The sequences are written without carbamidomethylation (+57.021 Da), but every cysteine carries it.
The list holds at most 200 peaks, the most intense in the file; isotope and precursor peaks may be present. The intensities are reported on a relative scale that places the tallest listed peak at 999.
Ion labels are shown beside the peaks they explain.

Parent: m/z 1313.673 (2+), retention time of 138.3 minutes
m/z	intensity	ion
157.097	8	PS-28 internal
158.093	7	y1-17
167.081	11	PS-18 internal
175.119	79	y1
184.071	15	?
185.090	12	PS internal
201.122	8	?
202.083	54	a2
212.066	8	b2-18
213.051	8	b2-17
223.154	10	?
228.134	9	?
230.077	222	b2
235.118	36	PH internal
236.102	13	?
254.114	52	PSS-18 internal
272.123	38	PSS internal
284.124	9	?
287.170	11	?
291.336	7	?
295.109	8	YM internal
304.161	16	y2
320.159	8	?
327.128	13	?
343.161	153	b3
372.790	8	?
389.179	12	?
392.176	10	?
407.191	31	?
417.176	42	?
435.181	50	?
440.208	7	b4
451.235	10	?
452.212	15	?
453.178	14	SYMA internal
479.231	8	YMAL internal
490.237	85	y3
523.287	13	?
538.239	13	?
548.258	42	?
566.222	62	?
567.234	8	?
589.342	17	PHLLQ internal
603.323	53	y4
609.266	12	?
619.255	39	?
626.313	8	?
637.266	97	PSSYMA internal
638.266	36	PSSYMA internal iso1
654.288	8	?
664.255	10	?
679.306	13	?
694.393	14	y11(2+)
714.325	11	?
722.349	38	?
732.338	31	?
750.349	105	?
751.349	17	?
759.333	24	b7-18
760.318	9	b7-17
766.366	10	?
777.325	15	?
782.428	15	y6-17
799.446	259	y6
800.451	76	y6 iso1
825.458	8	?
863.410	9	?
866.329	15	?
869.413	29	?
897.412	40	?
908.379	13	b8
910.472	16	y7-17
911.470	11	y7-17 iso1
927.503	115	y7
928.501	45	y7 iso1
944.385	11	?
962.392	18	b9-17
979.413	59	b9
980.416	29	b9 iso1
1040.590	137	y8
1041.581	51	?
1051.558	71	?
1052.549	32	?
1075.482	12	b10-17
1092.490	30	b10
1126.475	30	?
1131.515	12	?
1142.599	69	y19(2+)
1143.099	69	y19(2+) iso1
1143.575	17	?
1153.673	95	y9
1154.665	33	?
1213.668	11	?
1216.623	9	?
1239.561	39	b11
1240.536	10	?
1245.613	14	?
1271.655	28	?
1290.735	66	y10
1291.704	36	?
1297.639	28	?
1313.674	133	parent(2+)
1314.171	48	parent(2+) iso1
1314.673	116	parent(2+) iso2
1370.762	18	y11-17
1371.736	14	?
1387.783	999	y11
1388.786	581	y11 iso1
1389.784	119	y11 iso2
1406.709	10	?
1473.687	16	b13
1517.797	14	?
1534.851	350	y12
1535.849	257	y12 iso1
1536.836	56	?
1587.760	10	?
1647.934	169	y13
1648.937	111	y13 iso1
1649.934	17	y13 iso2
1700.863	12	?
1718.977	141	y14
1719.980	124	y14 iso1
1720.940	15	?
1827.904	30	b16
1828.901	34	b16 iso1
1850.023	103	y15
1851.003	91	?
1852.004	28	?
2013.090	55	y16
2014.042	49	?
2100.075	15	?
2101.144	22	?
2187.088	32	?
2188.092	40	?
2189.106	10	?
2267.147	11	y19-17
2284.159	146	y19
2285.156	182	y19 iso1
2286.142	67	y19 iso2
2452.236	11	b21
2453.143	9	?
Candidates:
* NDIPSSYMALFPHLLQPVLWER: 0.99
Modified residues: none | Molecular formula: C123H184N30O32S | Theoretical neutral mass: 2625.3414 Da | Cleavages seen: 18 of 21 | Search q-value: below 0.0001 | Taxon: Homo sapiens | Precursor neutral mass: 2625.331 Da | Residues the ladder does not order: N1-D2, P17-V18

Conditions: This one is from Homo sapiens. The study asks how loss of the E3 ubiquitin ligase TRAF7, mutated in meningioma, rewires the proteome of primary meningeal cells. These shotgun proteome runs likely compare TRAF7 knockdown (shTRAF7) with GFP control knockdown (shGFP), in triplicate. Recorded for this sample: material: primary meningeal cells; extract: tryptic digest, total proteome. Cleaved with trypsin. Spectra from Q Exactive HF.